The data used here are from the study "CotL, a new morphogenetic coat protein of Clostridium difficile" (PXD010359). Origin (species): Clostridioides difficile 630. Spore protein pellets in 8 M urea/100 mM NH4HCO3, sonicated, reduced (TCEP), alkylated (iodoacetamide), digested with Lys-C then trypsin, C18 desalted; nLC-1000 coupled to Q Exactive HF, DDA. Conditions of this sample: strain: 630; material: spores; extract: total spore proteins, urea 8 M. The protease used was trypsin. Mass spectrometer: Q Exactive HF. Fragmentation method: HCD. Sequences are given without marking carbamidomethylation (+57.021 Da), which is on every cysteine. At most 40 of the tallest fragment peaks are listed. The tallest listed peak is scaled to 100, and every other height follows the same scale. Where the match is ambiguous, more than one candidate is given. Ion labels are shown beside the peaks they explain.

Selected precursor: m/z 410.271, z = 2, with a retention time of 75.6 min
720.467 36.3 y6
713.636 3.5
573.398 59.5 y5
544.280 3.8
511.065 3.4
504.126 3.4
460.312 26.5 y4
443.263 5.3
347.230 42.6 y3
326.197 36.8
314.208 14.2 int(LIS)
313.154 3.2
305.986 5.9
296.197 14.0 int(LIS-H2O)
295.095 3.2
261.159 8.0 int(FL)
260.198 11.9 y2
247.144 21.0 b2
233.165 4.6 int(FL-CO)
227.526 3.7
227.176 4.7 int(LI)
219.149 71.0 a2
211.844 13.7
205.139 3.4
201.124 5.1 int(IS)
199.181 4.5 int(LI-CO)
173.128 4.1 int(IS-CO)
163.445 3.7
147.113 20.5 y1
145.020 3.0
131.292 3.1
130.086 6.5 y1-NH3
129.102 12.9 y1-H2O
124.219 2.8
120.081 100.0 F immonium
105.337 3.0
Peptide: VFLISLK, probability 0.99
Modified residues: none
Elemental formula: C41H70N8O9
Calculated mass: 818.5266 Da
Intensity explained: 82%
Backbone bonds with an ion: 6 of 6
Measured neutral mass: 818.527 Da
Order not shown by the fragments: none